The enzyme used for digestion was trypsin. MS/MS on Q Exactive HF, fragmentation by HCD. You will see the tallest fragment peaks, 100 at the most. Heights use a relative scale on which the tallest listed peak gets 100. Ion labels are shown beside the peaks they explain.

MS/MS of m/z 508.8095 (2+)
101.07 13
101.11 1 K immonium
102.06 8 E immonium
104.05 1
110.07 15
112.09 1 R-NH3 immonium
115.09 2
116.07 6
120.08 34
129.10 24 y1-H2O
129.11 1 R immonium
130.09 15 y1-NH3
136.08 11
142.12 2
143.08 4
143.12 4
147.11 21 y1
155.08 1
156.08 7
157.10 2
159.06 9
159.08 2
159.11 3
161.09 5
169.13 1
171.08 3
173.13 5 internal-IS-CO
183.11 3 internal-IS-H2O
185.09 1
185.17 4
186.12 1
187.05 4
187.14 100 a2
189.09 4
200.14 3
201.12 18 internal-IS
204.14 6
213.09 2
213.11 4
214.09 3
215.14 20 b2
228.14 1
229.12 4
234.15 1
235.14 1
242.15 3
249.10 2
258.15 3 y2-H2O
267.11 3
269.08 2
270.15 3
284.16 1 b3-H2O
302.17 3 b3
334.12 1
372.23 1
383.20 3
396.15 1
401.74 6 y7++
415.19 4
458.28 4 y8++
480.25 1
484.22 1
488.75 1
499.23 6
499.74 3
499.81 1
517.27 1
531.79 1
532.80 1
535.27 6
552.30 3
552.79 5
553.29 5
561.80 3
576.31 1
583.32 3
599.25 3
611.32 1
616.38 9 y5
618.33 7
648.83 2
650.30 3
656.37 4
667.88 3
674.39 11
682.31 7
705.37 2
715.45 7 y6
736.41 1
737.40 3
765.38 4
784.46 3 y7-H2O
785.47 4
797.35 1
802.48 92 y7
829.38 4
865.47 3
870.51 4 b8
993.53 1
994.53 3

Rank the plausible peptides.
TISVARLEK
Confidence in the match: 0.99
Close rivals: none close

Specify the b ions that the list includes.
b2, b3 and b8.

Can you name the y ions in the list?
y1, y5, y6, y7 and y8.

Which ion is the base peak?
The peak at m/z 187.14 is assigned to a2, which represents the first 2 residues (TI), charge 1+, minus CO.